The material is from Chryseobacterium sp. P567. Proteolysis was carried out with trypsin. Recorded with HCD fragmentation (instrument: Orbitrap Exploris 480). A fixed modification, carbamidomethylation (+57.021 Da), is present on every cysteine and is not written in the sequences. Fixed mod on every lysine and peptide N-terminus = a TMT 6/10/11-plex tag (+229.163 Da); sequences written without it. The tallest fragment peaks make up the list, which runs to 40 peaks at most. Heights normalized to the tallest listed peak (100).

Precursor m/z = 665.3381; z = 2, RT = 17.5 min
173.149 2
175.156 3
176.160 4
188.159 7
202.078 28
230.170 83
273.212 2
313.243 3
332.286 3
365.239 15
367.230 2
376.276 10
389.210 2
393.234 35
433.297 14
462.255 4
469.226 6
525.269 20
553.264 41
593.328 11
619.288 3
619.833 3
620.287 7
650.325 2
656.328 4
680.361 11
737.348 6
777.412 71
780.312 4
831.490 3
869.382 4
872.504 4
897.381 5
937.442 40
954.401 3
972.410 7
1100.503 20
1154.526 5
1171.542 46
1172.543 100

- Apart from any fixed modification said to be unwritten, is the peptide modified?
  No, none.

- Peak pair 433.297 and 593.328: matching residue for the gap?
  The gap comes to 160.031. The residue that fits is cysteine (C) with carbamidomethylation, residue mass 160.031.

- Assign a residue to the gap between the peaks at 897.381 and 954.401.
  That is a gap of 57.020, so it matches glycine (G) (residue mass 57.021).

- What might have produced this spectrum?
  * YCPSCGK (confidence 99%)

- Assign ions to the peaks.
  - 230.170: cleaved tag
- 777.412: y(5)
- 553.264: b(2)
- 937.442: y(6)
- 393.234: b(1)
- 525.269: a(2)
- 365.239: a(1)
- 433.297: y(2)
- 593.328: y(3)
- 680.361: y(4)
- 376.276: y(1)
- 737.348: b(4)
- 469.226: y(6)^2+
- 897.381: b(5)
- 869.382: a(5)
- 656.328: prec-H2O^2+
- 954.401: b(6)
- 389.210: y(5)^2+

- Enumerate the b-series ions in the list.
  b1, b2, b4, b5 and b6.

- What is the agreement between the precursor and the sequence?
  The expected m/z is 665.3384, making the error -0.5 ppm.

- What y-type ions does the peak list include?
  y1, y2, y3, y4, y5 and y6.